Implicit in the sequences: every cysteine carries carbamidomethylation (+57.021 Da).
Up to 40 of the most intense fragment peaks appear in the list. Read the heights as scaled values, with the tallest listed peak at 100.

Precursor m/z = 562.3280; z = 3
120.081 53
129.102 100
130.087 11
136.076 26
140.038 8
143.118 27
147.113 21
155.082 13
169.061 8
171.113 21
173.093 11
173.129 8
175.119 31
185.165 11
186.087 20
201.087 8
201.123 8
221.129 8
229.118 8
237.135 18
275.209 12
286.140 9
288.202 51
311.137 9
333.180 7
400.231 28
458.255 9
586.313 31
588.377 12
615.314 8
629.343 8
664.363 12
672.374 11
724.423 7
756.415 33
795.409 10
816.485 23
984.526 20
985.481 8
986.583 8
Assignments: 147.113 = y1, 275.209 = y2, 588.377 = y5, 816.485 = y7, 986.583 = y9, 458.255 = b4, 586.313 = b5, 756.415 = b7, 984.526 = b9, 129.102 = y1-H2O, 130.087 = y1-NH3, 400.231 = y7-NH3(2+), 237.135 = b2-NH3, 286.140 = internal-GLD, 120.081 = F immonium
Hits:
- RPGFQLGLDIAEIKK, 0.99
Modifications: none; Elemental formula: C77H129N21O21; Precursor error: -3.0 ppm; Share of listed intensity explained: 53%; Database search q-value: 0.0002

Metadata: Organism of origin: Microbacterium sp. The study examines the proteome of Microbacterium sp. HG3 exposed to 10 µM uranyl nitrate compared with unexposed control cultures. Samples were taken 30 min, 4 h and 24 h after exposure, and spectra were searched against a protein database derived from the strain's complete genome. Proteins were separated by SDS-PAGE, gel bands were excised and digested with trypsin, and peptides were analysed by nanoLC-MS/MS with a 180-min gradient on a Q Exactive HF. Recorded for this sample: strain: HG3. Protease for the digest: trypsin. MS used: Q Exactive HF.